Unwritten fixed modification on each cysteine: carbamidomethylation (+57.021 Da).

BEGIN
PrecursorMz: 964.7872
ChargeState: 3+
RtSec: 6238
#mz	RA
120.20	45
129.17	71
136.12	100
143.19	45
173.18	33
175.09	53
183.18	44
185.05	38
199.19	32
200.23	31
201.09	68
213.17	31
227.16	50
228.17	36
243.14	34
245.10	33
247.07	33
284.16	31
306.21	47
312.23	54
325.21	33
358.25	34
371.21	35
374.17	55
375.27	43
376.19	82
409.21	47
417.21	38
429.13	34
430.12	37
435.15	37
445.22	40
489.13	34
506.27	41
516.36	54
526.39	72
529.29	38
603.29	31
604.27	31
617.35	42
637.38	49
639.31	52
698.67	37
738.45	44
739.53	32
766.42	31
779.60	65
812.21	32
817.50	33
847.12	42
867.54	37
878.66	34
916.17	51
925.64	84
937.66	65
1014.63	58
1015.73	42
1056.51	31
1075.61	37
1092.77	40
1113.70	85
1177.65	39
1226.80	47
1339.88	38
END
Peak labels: 526.39 [y4] | 639.31 [y5 +L] | 738.45 [y6 +V] | 867.54 [y7 +E] | 1014.63 [y8 +F] | 1177.65 [y9 +Y] | 847.12 [y14^2] | 306.21 [b3 +TGF] | 435.15 [b4 +E] | 129.17 [y1-H2O] | 120.20 [immonium F] | 136.12 [immonium Y] | 1015.73 [y8 isotope]
First choice: TGFEVM(ox)VEAGYAPEM(ox)AYFEVLHELK
Match confidence: very likely, 90%
Could also be: nothing close
Modified residues: oxidation on M6 and oxidation on M15
Elemental formula: C132H194N28O41S2
Precursor error: +0.0 ppm
Matched intensity: 24%
Bonds covered: 9 of 24
Protein's organism: Mycolicibacterium smegmatis
Measured neutral mass: 2891.340 Da
Residues whose order the peaks leave open: T1-F3, V5-Y11, A12-A16, H22-K25

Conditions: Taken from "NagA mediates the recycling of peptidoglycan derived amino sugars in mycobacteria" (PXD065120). The material is from Mycolicibacterium smegmatis. Sample details: material: whole cells; medium: Middlebrook 7H9; time: mid-exponential phase (OD600 0.8); genotype: nagA deletion mutant. The protease here was trypsin. Acquisition instrument: Orbitrap Fusion. Fragments were measured at unit resolution, so match them within 0.5 m/z.